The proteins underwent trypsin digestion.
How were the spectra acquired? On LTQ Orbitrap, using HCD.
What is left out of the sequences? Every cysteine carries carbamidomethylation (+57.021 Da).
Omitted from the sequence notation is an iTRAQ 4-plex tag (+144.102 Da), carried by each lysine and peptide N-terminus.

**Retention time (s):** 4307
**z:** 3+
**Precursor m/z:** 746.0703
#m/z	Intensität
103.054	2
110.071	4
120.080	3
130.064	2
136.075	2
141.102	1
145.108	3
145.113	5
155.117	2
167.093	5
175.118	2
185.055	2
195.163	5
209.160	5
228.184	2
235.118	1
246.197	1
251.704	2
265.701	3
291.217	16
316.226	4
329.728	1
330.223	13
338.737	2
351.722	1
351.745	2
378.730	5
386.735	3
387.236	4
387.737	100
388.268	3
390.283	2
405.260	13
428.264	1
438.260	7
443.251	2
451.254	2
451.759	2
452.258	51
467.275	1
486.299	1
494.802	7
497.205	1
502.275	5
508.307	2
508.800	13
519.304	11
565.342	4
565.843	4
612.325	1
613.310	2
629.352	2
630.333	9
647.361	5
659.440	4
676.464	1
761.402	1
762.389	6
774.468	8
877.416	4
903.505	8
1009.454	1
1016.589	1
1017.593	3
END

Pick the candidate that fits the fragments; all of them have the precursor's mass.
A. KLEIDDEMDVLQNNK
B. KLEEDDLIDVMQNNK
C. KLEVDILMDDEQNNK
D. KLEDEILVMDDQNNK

Answer: D

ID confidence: very high
Ions assigned: 209.160 is b1(2+) | 265.701 is b2(2+) | 291.217 is y1 | 330.223 is b3(2+) | 378.730 is b4-H2O(2+) | 387.737 is b4(2+) | 405.260 is y2 | 443.251 is b5-H2O(2+) | 452.258 is b5(2+) | 502.275 is y3-NH3 | 508.800 is b6(2+) | 519.304 is y3 | 565.342 is b7(2+) | 565.843 is b7(2+) M+1 | 629.352 is y4-H2O | 630.333 is y4-NH3 | 647.361 is y4 | 659.440 is b3 | 762.389 is y5 | 774.468 is b4 | 877.416 is y6 | 903.505 is b5 | 1016.589 is b6